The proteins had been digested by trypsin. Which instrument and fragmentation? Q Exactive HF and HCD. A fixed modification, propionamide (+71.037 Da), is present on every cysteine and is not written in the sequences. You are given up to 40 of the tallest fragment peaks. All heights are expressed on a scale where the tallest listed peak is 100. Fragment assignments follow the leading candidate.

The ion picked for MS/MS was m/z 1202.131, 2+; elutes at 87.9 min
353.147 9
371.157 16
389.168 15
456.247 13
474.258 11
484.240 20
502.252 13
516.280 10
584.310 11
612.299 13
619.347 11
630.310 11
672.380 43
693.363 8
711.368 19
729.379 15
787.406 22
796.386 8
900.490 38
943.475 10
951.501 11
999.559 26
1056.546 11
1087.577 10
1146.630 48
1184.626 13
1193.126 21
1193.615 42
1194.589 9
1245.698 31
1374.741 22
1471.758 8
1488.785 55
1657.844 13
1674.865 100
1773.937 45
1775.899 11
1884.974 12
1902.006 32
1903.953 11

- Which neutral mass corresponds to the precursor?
  Evaluating 2 × (m/z − 1.00728) gives 2402.247 Da.

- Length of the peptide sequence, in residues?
  21 residues in total.

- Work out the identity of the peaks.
  y5 516.28
y6 672.38
y7 787.41
y8 900.49
y9 999.56
y10 1146.63
y11 1245.70
y12 1374.74
y13 1488.79
y14 1674.87
y15 1773.94
y16 1902.01
y16++ 951.50
b4 389.17
b5 502.25
b6 630.31
b7 729.38
y13-NH3 1471.76
y14-NH3 1657.84
y16-NH3 1884.97
b4-H2O 371.16
b5-H2O 484.24
b6-H2O 612.30
b7-H2O 711.37
a5 474.26
p-H2O++ 1193.13
p-NH3++ 1193.62

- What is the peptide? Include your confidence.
  ETTGIQVWNEVFVIDRPNGTK - 90%

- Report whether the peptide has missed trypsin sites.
  There are none.

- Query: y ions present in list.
  y5, y6, y7, y8, y9, y10, y11, y12, y13, y14, y15 and y16.

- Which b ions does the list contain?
  b4, b5, b6 and b7.